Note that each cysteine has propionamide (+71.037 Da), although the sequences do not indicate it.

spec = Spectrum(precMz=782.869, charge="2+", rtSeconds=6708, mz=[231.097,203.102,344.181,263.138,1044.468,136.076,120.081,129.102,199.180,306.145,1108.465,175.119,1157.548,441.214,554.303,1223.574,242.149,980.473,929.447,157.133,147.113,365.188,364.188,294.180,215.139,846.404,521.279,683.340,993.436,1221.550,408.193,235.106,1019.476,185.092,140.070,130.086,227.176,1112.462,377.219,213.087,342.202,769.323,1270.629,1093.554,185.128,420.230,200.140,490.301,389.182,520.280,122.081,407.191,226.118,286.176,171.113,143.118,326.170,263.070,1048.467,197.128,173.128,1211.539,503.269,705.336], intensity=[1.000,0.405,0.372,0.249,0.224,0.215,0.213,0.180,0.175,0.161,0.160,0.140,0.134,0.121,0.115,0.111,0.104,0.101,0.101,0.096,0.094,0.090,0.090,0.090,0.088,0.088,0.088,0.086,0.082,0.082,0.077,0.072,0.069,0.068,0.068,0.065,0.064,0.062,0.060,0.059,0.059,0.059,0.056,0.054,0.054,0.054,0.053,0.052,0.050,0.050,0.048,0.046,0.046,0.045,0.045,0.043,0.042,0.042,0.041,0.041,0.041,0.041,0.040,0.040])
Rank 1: TELLDM(ox)YELM(ox)FK (almost certain)
PTMs: oxidation on M6 and oxidation on M10
Theoretical neutral mass: 1563.7201 Da
Matched intensity: 64%
Cleavages seen: 10 of 11
Neutral mass: 1563.723 Da
Fragment annotation:
F immonium	120.081
y1-H2O	129.102
y1-NH3	130.086
Y immonium	136.076
y1	147.113
internal LL-CO	199.180
a2	203.102
b2-H2O	213.087
internal LL	227.176
b2	231.097
internal DM(ox)	263.070
y2	294.180
b3-H2O	326.170
internal LLD	342.202
b3	344.181
y3-CH4SO	377.219
internal LM(ox)F	408.193
y3	441.214
y4-CH4SO	490.301
y4	554.303
y5	683.340
y6	846.404
y7-CH4SO	929.447
y7	993.436
y8-CH4SO	1044.468
y8	1108.465
y9-CH4SO	1157.548
y9	1221.550
y10-CH4SO	1270.629

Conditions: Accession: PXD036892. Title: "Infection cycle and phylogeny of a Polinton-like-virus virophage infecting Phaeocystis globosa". Experimental condition: method: Q Exactive HF. Protease for the digest: trypsin. The fragments were produced by HCD.